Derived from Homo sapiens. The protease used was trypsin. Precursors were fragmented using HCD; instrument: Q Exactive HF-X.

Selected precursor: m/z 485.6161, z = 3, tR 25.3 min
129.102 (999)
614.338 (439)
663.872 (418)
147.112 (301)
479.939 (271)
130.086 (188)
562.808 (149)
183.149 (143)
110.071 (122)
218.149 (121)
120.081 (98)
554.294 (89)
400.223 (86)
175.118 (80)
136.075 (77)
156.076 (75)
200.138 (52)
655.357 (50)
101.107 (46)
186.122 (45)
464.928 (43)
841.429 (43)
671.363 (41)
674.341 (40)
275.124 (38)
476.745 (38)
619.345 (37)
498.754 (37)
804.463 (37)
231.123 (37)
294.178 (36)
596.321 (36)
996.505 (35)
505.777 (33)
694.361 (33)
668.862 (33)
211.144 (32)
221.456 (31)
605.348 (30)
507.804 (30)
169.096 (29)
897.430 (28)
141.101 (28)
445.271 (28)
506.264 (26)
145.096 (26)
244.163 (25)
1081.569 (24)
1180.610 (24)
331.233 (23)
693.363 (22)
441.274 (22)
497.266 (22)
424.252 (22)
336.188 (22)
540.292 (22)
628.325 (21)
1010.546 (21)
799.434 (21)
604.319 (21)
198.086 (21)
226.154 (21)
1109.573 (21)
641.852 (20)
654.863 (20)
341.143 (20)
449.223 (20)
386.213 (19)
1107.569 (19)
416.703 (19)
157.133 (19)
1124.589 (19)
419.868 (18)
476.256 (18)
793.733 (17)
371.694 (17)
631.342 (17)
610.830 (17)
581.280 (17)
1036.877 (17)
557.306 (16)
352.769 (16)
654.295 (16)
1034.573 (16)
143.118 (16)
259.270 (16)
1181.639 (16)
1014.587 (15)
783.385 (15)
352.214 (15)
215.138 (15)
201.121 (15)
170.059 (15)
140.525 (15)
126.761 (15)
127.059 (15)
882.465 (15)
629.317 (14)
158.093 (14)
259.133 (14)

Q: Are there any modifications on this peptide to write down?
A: Negative.

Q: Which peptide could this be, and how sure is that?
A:
- KVGIRETPENLAK 0.99

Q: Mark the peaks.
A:
* 101.107 = a1
* 129.102 = y1-H2O
* 130.086 = y1-NH3
* 147.112 = y1
* 200.138 = y2-H2O
* 201.121 = y2-NH3
* 211.144 = b2-NH3
* 218.149 = y2
* 331.233 = y3
* 336.188 = y6++
* 341.143 = internal PEN
* 445.271 = y4
* 479.939 = prec-NH3+++
* 497.266 = b9-NH3++
* 505.777 = b9++
* 554.294 = b10-NH3++
* 562.808 = b10++
* 610.830 = b11-NH3++
* 614.338 = y11++
* 619.345 = b11++
* 654.863 = b12++
* 655.357 = y12-NH3++
* 663.872 = y12++
* 671.363 = y6
* 1010.546 = b9
* 1107.569 = b10-NH3
* 1124.589 = b10

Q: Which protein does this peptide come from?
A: Phenylalanine--tRNA ligase beta subunit (FARSB, Q9NSD9), residues 317 to 329.

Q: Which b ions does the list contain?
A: b9, b10, b11 and b12.